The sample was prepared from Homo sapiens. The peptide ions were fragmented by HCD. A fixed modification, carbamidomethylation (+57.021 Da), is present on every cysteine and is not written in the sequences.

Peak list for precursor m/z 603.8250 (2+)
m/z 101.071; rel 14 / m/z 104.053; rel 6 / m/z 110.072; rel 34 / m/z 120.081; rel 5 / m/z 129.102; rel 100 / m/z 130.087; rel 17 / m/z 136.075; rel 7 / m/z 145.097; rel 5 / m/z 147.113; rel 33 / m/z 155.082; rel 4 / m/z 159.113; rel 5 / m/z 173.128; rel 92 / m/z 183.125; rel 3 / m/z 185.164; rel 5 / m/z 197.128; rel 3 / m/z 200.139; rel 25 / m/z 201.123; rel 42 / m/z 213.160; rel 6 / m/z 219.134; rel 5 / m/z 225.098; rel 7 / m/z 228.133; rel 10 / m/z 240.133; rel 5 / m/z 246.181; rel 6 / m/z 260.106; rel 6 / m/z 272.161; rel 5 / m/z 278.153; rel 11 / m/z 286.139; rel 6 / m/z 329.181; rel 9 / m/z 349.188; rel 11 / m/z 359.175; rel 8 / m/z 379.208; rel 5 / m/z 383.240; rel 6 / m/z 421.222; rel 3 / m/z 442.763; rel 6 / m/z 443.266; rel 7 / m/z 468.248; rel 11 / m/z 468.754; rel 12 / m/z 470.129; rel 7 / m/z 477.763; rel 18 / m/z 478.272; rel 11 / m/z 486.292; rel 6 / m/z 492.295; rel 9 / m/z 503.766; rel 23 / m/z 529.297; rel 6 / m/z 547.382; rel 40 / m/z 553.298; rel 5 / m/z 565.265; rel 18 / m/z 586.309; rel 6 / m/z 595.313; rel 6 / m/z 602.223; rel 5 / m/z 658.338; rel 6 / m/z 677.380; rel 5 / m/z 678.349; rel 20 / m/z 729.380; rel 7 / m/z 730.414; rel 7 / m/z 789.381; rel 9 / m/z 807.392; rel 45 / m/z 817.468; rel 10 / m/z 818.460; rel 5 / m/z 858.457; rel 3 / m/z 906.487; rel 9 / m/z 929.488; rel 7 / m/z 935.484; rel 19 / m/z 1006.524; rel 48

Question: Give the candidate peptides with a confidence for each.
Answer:
1. TVAKEISEAMK - near certain

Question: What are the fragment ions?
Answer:
104.05,imm M
129.10,y1-H2O
130.09,y1-NH3
147.11,y1
173.13,a2
200.14,internal AK
201.12,b2
272.16,b3
278.15,y2
329.18,internal AKE
349.19,y3
421.22,b8-NH3^2+
468.25,y8^2+
468.75,y8^2+ 13C
503.77,y9^2+
529.30,b5
553.30,y10^2+
565.27,y5
595.31,prec-NH3^2+
678.35,y6
789.38,y7-H2O
807.39,y7
858.46,b8
929.49,b9
935.48,y8
1006.52,y9

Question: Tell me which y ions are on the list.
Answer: y1, y2, y3, y5, y6, y7, y8, y9 and y10.